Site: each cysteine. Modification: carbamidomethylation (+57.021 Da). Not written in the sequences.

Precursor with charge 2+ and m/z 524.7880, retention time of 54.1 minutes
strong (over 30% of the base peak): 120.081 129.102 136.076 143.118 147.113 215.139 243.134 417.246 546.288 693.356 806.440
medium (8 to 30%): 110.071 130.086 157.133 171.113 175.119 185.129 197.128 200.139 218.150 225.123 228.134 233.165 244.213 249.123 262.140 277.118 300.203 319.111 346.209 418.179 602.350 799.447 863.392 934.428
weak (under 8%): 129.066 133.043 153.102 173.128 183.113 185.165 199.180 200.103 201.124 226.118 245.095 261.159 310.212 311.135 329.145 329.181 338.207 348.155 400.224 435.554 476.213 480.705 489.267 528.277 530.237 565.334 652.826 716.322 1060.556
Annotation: {"y1": 147.113, "y2": 218.150, "y3": 346.209, "y4": 417.246, "y5": 546.288, "y6": 693.356, "y7": 806.440, "b2": 243.134, "y1-H2O": 129.102, "y1-NH3": 130.086, "y2-H2O": 200.139, "y2-NH3": 201.124, "y3-NH3": 329.181, "y5-H2O": 528.277, "b2-H2O": 225.123, "b3-H2O": 338.207, "a2": 215.139, "int AQ": 200.103, "int IF-CO": 233.165, "int FE-CO": 249.123, "int IF": 261.159, "int FE": 277.118, "int EAQ-H2O": 311.135, "int EAQ": 329.145, "int FEA": 348.155, "int FEAQ": 476.213, "imm. F": 120.081}
Plausible peptides:
- ELIFEAQAK (prob. 0.99)
Mods: none
Molecular formula: C48H77N11O15
Calculated mass: 1047.5601 Da
Precursor error: +1.3 ppm
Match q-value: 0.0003
Taxon: Entamoeba histolytica
Stretches of unproven order: E1-L2

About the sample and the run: The sample analysed here came from Entamoeba histolytica HM-1:IMSS. Conditions of this sample: strain: HM-1:IMSS; material: trophozoites; genotype: HA-EhRacM overexpression; treatment: DSP crosslinking; medium: BIS medium; extract: anti-HA co-immunoprecipitation eluate. Digested with trypsin. The instrument used was Orbitrap Fusion Lumos.